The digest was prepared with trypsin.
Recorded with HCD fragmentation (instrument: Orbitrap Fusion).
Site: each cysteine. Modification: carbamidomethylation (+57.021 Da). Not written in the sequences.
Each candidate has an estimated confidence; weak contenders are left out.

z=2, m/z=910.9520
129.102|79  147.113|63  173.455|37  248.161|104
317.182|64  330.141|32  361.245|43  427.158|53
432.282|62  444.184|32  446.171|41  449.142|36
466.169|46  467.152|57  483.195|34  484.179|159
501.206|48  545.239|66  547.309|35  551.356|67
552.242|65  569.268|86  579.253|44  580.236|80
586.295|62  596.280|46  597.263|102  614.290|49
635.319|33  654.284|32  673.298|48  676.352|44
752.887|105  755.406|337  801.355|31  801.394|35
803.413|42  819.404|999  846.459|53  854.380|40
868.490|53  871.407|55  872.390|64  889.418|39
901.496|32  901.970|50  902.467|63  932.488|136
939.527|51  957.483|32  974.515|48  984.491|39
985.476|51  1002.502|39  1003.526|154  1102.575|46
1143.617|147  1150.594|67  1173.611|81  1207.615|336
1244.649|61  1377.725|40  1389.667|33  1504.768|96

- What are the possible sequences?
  {"TGGNNGIGFAIPSNM[Oxidation]VQK": "confident"}

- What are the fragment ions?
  [(129.102, "y1-H2O"), (147.113, "y1"), (330.141, "b4"), (427.158, "b5-NH3"), (444.184, "b5"), (446.171, "int(PSNM[Oxidation])"), (483.195, "b6-H2O"), (484.179, "b6-NH3"), (501.206, "b6"), (545.239, "int(PSNM[Oxidation]V)"), (586.295, "a7"), (596.280, "b7-H2O"), (597.263, "b7-NH3"), (614.290, "b7"), (635.319, "y5"), (654.284, "b8-NH3"), (673.298, "int(PSNM[Oxidation]VQ)"), (755.406, "y7-CH4SO"), (801.355, "b9-NH3"), (801.394, "y7-H2O"), (803.413, "y15 2+"), (819.404, "y7"), (868.490, "y8-CH4SO"), (871.407, "b10-H2O"), (872.390, "b10-NH3"), (889.418, "b10"), (932.488, "y8"), (939.527, "y9-CH4SO"), (984.491, "b11-H2O"), (985.476, "b11-NH3"), (1002.502, "b11"), (1003.526, "y9"), (1143.617, "y11-CH4SO"), (1150.594, "y10"), (1207.615, "y11"), (1377.725, "y13")]
Probably mixed in: KSTPYAAQQAVEDALTK, charge 2, m/z 910.97; its peaks: y2 248.161, b3 317.182, y3 361.245, y4 432.282, y5 547.309, y6 676.352, y8 846.459, y9 974.515, y10 1102.575, y11 1173.611, y12 1244.649, b13 1389.667, y14 1504.768